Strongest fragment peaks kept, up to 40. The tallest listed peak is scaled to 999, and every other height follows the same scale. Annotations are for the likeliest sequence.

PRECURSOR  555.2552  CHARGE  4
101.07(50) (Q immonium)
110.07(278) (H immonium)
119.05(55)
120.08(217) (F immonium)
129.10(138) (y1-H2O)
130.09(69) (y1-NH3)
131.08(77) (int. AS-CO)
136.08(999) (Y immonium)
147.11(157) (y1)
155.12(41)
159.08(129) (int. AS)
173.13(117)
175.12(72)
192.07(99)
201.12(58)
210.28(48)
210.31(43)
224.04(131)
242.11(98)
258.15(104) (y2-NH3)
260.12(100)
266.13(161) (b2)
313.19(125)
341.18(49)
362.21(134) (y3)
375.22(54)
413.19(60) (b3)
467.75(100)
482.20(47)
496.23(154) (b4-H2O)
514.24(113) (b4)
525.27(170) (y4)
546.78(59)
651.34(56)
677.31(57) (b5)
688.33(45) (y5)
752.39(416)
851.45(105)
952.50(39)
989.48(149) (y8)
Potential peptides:
1) HQFTYASAGHEPGFYYSQK (prob. 99%)
Formula: C103H136N26O30; Calculated monoisotopic mass: 2216.9916 Da; Mass error: +0.1 ppm; Bond coverage: 9 of 18; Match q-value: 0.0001; Protein: Phosphoserine phosphatase RsbU (rsbU, P40399); Location: 216-234; Species: Bacillus subtilis; Precursor neutral mass: 2216.992 Da; Residues whose order the peaks leave open: H1-Q2, A6-E11, P12-F14, S17-Q18

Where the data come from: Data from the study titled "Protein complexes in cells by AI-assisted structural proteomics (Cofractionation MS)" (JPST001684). Sample: Bacillus subtilis subsp. subtilis str. 168. Conditions of this sample: strain: 168. The proteins had been digested by trypsin. The instrument used was Q Exactive.